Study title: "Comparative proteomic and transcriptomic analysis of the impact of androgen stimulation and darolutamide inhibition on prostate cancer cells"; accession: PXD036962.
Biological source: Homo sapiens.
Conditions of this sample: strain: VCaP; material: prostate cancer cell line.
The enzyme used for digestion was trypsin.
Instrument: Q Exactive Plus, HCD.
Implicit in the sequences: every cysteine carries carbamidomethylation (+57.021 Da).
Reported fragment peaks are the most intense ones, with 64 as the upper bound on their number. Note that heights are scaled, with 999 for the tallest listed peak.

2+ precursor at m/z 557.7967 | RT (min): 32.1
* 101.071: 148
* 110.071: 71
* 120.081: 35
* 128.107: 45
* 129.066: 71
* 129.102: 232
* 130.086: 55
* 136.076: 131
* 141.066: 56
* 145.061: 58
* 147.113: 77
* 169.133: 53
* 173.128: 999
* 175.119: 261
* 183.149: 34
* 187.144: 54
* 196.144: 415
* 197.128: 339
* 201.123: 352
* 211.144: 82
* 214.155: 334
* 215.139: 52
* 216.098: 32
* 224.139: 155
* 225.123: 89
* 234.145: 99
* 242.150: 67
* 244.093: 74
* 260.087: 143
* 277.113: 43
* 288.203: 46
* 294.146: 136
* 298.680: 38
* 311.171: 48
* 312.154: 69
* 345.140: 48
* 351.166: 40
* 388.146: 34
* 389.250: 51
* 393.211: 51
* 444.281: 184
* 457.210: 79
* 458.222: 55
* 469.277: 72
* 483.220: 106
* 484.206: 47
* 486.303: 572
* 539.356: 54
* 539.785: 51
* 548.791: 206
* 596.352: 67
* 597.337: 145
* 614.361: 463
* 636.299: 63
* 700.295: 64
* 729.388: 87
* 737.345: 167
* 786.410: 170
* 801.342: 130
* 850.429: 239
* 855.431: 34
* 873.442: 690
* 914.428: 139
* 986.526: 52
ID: QLSGDQPTIR
Posterior probability: 0.99
PTMs: none | Calculated monoisotopic mass: 1113.5778 Da | Error: +0.9 ppm | Explained intensity: 53% | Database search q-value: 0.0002 | Protein: Calcineurin B homologous protein 3 (TESC, Q96BS2) | Protein's organism: Homo sapiens | Measured neutral mass: 1113.579 Da | Order not shown by the fragments: none
Peak assignments: 101.071 a1; 145.061 internal SG; 175.119 y1; 187.144 internal TI-CO; 197.128 internal TI-H2O; 214.155 a2; 215.139 internal TI; 216.098 internal DQ-CO; 224.139 b2-H2O; 225.123 b2-NH3; 242.150 b2; 244.093 internal DQ; 260.087 internal SGD; 288.203 y2; 298.680 y5-H2O²⁺; 311.171 b3-H2O; 312.154 b3-NH3; 388.146 internal SGDQ; 389.250 y3; 469.277 y4-NH3; 483.220 b5-H2O; 484.206 b5-NH3; 486.303 y4; 548.791 parent-H2O²⁺; 596.352 y5-H2O; 597.337 y5-NH3; 614.361 y5; 729.388 y6; 786.410 y7; 855.431 y8-H2O; 873.442 y8; 986.526 y9
Another precursor seems to contribute: TVITNEYM[+15.9949]K/2 at m/z 557.78, with 147.113 y1; 201.123 b2; 294.146 y2; 457.210 y3; 700.295 y5; 801.342 y6; 914.428 y7